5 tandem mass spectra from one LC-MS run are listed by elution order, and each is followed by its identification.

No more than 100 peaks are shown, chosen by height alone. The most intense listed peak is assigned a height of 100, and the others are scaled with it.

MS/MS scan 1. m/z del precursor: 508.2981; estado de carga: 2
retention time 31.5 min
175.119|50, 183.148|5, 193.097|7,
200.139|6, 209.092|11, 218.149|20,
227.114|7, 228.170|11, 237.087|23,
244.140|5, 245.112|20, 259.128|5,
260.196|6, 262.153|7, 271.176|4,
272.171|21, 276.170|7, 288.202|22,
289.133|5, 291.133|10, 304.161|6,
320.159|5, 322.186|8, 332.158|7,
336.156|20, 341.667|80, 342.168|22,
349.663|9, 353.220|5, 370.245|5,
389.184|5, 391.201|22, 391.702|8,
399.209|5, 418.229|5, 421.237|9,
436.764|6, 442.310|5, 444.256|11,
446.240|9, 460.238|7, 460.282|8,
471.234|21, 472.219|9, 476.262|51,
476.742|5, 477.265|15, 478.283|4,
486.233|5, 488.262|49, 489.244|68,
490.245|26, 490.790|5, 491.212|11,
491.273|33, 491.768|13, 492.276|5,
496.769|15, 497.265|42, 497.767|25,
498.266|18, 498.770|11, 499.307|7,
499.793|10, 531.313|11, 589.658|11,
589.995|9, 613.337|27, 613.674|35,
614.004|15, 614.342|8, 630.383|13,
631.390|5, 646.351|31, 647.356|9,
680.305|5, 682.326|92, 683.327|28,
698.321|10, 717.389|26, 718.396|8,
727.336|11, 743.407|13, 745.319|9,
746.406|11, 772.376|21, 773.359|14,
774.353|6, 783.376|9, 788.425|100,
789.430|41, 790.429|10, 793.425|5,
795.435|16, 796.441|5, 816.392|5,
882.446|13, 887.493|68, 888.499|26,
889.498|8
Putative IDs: {"KVAAGETIAR": "very likely"}
Formula: C43H78N14O14; Mass error: -0.5 ppm; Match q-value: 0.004; Termini: one end was not made by the enzyme
Peak labels: 175.119 -> y1, 228.170 -> b2, 353.220 -> b4-NH3, 370.245 -> b4, 421.237 -> b9^2, 444.256 -> y9^2, 460.282 -> y4, 646.351 -> y6, 647.356 -> y6 iso1, 717.389 -> y7, 718.396 -> y7 iso1, 788.425 -> y8, 789.430 -> y8 iso1, 790.429 -> y8 iso2, 887.493 -> y9, 888.499 -> y9 iso1, 889.498 -> y9 iso2

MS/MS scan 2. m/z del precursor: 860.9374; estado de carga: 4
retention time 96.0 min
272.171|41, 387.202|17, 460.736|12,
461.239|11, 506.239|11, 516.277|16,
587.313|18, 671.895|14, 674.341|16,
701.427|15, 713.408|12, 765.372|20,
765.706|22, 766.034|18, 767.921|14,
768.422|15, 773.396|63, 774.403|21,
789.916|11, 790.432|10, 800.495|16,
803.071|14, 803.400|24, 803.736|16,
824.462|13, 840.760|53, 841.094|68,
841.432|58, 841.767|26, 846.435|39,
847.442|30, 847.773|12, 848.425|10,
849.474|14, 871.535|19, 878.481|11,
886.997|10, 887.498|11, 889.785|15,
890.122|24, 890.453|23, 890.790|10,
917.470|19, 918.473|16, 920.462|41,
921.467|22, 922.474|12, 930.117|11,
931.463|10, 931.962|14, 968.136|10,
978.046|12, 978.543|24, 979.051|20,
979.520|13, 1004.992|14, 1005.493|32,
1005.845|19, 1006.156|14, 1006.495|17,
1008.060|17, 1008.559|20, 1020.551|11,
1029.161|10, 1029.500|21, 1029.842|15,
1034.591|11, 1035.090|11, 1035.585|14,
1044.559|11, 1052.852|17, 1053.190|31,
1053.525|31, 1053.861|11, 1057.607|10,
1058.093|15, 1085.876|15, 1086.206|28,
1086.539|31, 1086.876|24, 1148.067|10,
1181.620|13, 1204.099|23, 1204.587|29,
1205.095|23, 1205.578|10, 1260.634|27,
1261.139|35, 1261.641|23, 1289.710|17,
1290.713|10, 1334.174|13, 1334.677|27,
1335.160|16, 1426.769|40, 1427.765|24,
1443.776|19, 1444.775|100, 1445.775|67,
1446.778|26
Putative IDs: {"IAVAALNPHAGESSLFGDEEERIIFPAVMEAR via the M+1 peak": "very likely"}
Formula: C152H239N41O48S; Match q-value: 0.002
Peak labels: 387.202 -> y7^2, 460.736 -> y8^2, 461.239 -> y8^2 iso1, 506.239 -> y4, 765.372 -> b22^3, 765.706 -> b22^3 iso1, 766.034 -> b22^3 iso2, 773.396 -> y7, 774.403 -> y7 iso1, 789.916 -> b16^2, 803.071 -> b23^3, 803.400 -> b23^3 iso1, 803.736 -> b23^3 iso2, 840.760 -> b24^3, 841.094 -> b24^3 iso1, 841.432 -> b24^3 iso2, 841.767 -> b24^3 iso3, 889.785 -> b25^3, 890.122 -> b25^3 iso1, 890.453 -> b25^3 iso2, 890.790 -> b25^3 iso3, 920.462 -> y8, 921.467 -> y8 iso1, 922.474 -> y8 iso2, 931.463 -> y16^2, 931.962 -> y16^2 iso1, 1004.992 -> b20^2, 1005.493 -> y27^3, 1052.852 -> y29^3, 1053.190 -> y29^3 iso1, 1053.525 -> y29^3 iso2, 1053.861 -> y29^3 iso3, 1085.876 -> y30^3, 1086.206 -> y30^3 iso1, 1086.539 -> y30^3 iso2, 1086.876 -> y30^3 iso3, 1204.099 -> b23^2, 1260.634 -> b24^2, 1261.139 -> b24^2 iso1, 1261.641 -> b24^2 iso2, 1334.174 -> b25^2, 1334.677 -> b25^2 iso1

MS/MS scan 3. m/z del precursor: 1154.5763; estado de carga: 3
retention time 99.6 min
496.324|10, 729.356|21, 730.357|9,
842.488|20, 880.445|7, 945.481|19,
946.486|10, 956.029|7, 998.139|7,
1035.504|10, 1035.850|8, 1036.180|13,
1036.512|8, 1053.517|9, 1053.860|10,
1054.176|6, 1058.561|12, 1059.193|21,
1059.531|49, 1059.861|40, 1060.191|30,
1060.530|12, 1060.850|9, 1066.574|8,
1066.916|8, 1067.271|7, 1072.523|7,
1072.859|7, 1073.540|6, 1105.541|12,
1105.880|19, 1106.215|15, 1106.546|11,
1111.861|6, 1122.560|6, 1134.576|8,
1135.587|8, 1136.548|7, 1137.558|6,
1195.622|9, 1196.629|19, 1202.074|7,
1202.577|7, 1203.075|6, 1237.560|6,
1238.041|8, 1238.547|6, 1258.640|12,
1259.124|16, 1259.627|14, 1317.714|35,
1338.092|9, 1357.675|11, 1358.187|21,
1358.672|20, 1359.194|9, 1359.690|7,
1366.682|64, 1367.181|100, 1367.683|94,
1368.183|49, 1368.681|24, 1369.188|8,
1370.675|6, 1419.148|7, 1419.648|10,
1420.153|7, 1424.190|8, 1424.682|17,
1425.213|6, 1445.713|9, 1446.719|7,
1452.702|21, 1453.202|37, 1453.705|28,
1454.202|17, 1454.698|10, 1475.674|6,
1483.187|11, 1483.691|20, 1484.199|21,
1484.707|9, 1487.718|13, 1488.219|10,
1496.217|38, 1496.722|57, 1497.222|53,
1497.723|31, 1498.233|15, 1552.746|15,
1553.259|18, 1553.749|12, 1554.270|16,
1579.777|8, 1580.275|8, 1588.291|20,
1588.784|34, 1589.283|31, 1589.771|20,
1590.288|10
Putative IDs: {"WVALSGDPEDIYKLDEAISYHLGYNDHLVK via the M+1 peak": "very likely"}
Formula: C159H234N38O49; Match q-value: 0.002
Peak labels: 496.324 -> y4, 729.356 -> b7, 730.357 -> b7 iso1, 945.481 -> y8, 946.486 -> y8 iso1, 1035.504 -> y27^3, 1058.561 -> y9, 1059.193 -> y28^3, 1059.531 -> y28^3 iso1, 1059.861 -> y28^3 iso2, 1060.191 -> y28^3 iso3, 1195.622 -> y10, 1196.629 -> y10 iso1, 1202.074 -> b21^2, 1202.577 -> b21^2 iso1, 1203.075 -> b21^2 iso2, 1357.675 -> y23-H2O^2, 1358.187 -> y23-NH3^2, 1358.672 -> y11, 1366.682 -> y23^2, 1367.181 -> y23^2 iso1, 1367.683 -> y23^2 iso2, 1368.183 -> y23^2 iso3, 1424.190 -> y24^2, 1424.682 -> y24^2 iso1, 1445.713 -> y12, 1446.719 -> y12 iso1, 1452.702 -> y25^2, 1453.202 -> y25^2 iso1, 1453.705 -> y25^2 iso2, 1454.202 -> y25^2 iso3, 1483.187 -> b26^2, 1483.691 -> b26^2 iso1, 1484.199 -> b26^2 iso2, 1484.707 -> b26^2 iso3, 1487.718 -> y26-NH3^2, 1488.219 -> y26-NH3^2 iso1, 1496.217 -> y26^2, 1496.722 -> y26^2 iso1, 1497.222 -> y26^2 iso2, 1497.723 -> y26^2 iso3, 1552.746 -> y27^2, 1553.259 -> y27^2 iso1, 1553.749 -> y27^2 iso2, 1579.777 -> y28-NH3^2, 1580.275 -> y28-NH3^2 iso1, 1588.291 -> y28^2, 1588.784 -> y28^2 iso1, 1589.283 -> y28^2 iso2

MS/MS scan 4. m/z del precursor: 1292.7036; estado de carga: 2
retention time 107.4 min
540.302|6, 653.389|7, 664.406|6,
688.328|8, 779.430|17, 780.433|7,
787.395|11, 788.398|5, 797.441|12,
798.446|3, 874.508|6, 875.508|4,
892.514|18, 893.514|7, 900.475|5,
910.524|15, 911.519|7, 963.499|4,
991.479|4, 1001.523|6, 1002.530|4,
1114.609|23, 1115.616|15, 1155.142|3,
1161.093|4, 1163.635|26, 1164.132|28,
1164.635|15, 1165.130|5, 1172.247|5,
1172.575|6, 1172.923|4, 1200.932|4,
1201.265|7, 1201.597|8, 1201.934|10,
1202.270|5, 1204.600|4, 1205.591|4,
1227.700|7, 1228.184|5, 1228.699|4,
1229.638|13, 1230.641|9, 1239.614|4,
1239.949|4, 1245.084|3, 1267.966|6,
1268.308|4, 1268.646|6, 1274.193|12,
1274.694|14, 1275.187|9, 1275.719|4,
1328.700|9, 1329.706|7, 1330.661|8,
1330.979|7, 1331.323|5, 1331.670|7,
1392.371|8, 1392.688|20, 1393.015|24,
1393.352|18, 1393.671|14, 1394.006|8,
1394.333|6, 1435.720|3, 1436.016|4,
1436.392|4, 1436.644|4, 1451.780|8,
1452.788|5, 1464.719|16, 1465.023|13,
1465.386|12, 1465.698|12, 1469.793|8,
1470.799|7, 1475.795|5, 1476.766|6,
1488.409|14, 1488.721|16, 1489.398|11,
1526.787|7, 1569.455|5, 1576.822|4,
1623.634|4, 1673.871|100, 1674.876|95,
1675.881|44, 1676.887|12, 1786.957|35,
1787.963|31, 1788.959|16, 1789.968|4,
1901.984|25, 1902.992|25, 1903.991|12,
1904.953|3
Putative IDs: {"EKPITIDLPTFVDLTIVETDPAR via the M+1 peak": "near certain"}
Formula: C117H191N27O38; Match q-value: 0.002
Peak labels: 540.302 -> int(PITID), 653.389 -> int(PITIDL), 664.406 -> b6-H2O, 688.328 -> y6, 779.430 -> b7-H2O, 780.433 -> b7-H2O iso1, 787.395 -> y7, 788.398 -> y7 iso1, 797.441 -> b7, 798.446 -> b7 iso1, 892.514 -> b8-H2O, 893.514 -> b8-H2O iso1, 900.475 -> y8, 910.524 -> b8, 911.519 -> b8 iso1, 1001.523 -> y9, 1002.530 -> y9 iso1, 1114.609 -> y10, 1115.616 -> y10 iso1, 1163.635 -> y21^2, 1164.132 -> y21^2 iso1, 1164.635 -> y21^2 iso2, 1165.130 -> y21^2 iso3, 1229.638 -> y11, 1230.641 -> y11 iso1, 1328.700 -> y12, 1329.706 -> y12 iso1, 1451.780 -> b13-H2O, 1452.788 -> b13-H2O iso1, 1469.793 -> b13, 1470.799 -> b13 iso1, 1475.795 -> y13, 1576.822 -> y14, 1673.871 -> y15, 1674.876 -> y15 iso1, 1675.881 -> y15 iso2, 1676.887 -> y15 iso3, 1786.957 -> y16, 1787.963 -> y16 iso1, 1788.959 -> y16 iso2, 1789.968 -> y16 iso3, 1901.984 -> y17, 1902.992 -> y17 iso1, 1903.991 -> y17 iso2

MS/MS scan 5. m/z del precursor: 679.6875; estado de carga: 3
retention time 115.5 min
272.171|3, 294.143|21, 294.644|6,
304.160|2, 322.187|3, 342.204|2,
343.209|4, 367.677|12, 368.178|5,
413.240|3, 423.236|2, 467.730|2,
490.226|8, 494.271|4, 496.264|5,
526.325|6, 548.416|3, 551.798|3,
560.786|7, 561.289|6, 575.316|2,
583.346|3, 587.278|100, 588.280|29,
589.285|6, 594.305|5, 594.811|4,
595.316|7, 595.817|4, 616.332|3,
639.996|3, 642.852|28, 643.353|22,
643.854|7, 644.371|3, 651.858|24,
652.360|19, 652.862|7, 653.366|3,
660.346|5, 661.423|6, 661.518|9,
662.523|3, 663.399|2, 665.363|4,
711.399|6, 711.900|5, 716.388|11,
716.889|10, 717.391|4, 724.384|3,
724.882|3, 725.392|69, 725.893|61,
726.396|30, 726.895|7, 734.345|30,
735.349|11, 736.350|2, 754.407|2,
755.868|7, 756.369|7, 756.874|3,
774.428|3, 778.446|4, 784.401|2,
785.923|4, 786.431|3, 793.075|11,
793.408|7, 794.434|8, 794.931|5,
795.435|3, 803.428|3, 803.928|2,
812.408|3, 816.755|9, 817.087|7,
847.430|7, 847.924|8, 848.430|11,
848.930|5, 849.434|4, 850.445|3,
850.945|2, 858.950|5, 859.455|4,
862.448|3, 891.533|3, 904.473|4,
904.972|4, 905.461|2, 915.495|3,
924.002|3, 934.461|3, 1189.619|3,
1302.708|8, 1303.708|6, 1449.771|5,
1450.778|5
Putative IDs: {"DLIALFN[Deamidated]KWSLFPGEER via the M+1 peak": "very likely"}
Formula: C96H142N22O27
Peak labels: 294.143 -> y5^2, 294.644 -> y5^2 iso1, 304.160 -> y2, 342.204 -> b3, 367.677 -> y6^2, 368.178 -> y6^2 iso1, 413.240 -> b4, 467.730 -> y8^2, 490.226 -> y4, 526.325 -> b5, 551.798 -> b9^2, 587.278 -> y5, 588.280 -> y5 iso1, 589.285 -> y5 iso2, 595.316 -> b10^2, 595.817 -> b10^2 iso1, 642.852 -> b11-H2O^2, 643.353 -> b11-H2O^2 iso1, 643.854 -> b11-H2O^2 iso2, 651.858 -> b11^2, 652.360 -> b11^2 iso1, 652.862 -> b11^2 iso2, 653.366 -> b11^2 iso3, 716.388 -> b12-H2O^2, 716.889 -> b12-H2O^2 iso1, 717.391 -> b12-H2O^2 iso2, 725.392 -> b12^2, 725.893 -> b12^2 iso1, 726.396 -> b12^2 iso2, 726.895 -> b12^2 iso3, 734.345 -> y6, 735.349 -> y6 iso1, 736.350 -> y6 iso2, 755.868 -> y12^2, 756.369 -> y12^2 iso1, 756.874 -> y12^2 iso2, 812.408 -> y13^2, 847.430 -> y7, 848.430 -> y7 iso1, 849.434 -> y7 iso2, 904.473 -> y15^2, 904.972 -> y15^2 iso1, 934.461 -> y8, 1189.619 -> b10, 1302.708 -> b11, 1303.708 -> b11 iso1, 1449.771 -> b12, 1450.778 -> b12 iso1

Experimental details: The study develops a proteomic stable isotope probing method that identifies and quantifies 15N incorporation into thousands of proteins from microbial community samples. It was validated with acid mine drainage biofilm standards of known 15N enrichment and then used to follow 15N flow from established into regrowing biofilms over time. These runs are repeat injections of one dynamic SIP sample at the first time point. Digestion: trypsin. MS/MS on LTQ Orbitrap Velos, fragmentation by CID.